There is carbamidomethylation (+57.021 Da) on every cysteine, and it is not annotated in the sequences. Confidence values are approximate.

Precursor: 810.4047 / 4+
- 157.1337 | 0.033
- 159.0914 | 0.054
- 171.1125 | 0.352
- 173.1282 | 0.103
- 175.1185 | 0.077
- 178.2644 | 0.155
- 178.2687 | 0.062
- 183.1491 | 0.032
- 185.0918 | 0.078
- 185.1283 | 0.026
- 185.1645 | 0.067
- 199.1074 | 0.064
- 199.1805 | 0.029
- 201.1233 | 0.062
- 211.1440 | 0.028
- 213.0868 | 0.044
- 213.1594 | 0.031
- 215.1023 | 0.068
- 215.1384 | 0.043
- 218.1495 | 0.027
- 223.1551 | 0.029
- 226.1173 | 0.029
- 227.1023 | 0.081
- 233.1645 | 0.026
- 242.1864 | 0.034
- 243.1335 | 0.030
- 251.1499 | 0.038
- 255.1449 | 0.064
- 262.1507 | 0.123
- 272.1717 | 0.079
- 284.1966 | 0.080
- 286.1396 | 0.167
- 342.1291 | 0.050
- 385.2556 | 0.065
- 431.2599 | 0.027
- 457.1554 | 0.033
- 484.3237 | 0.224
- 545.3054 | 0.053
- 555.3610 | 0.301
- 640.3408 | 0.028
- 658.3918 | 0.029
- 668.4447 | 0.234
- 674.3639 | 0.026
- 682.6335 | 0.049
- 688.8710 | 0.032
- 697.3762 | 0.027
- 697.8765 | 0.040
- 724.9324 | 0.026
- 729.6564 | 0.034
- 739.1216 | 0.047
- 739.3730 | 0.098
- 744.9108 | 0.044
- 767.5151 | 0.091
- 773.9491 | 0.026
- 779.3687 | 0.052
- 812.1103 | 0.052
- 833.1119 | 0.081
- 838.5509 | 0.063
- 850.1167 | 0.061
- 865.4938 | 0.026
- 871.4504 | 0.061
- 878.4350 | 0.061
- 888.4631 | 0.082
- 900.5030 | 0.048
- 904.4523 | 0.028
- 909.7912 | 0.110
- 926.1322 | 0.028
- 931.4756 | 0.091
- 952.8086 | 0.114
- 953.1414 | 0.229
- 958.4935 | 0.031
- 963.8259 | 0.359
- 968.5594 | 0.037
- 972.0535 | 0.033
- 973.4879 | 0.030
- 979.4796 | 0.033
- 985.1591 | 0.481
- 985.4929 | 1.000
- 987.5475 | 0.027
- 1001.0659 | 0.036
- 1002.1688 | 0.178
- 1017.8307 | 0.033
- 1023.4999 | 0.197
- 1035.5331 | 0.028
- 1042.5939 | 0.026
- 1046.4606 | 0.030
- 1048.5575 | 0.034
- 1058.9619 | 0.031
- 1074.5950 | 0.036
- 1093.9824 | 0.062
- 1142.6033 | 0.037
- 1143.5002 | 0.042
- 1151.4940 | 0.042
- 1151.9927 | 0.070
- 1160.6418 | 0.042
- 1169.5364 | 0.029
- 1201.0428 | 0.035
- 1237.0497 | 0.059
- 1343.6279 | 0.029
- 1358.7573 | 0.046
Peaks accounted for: y25+++ isotope at 985.4929, y25+++ at 985.1591, b2 at 171.1125, y5 at 555.3610, y6 at 668.4447, y24+++ isotope at 953.1414, y4 at 484.3237, y26+++ at 1023.4999, b3 at 286.1396, y24+++ at 952.8086, y23+++ at 909.7912, y25++++ isotope at 739.3730, y7 at 767.5151, y21+++ at 833.1119, int AVL at 284.1966, y2 at 272.1717, y1 at 175.1185, y3 at 385.2556, y2-NH3 at 255.1449, y8 at 838.5509, y22+++ at 871.4504, int DPE at 342.1291, y25++++ at 739.1216, int DPED at 457.1554
Likeliest peptide: AVDPEDDFQREM[+15.9949]SFYRQAQAAVLAVLPR - 0.99
Modifications: oxidation on M12
Theoretical neutral mass: 3237.5877 Da
Precursor mass error: +0.6 ppm
Intensity explained: 53%
Protein match: Probable rRNA-processing protein EBP2 (EBNA1BP2, Q99848)
Position in protein: 95-122
Species: Homo sapiens
Stretches of unproven order: A1-V2, F8-A20

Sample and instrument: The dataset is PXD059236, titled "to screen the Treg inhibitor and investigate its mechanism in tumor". The material is from Homo sapiens. The study repurposes the cardiac glycoside Lanatoside C (Lac) as an inhibitor of the FOXP3/RUNX1 complex in regulatory T cells. Lac causes proteasomal degradation of RUNX1. To find the E3 ligase responsible, HEK293T cells expressing tagged RUNX1 were treated with MG132 and Lac, and RUNX1 immunoprecipitates (with IgG control) were analysed by IP-MS in three biological replicates. Sample details: strain: HEK293T expressing RUNX1-Clu-Myc; genotype: overexpression of RUNX1-Clu-Myc; treatment: MG132 then Lanatoside C; dose: MG132 5 µM; time: MG132 1 h, then Lanatoside C 6 h. Digested with trypsin. Fragmentation: HCD; instrument: Orbitrap Fusion Lumos.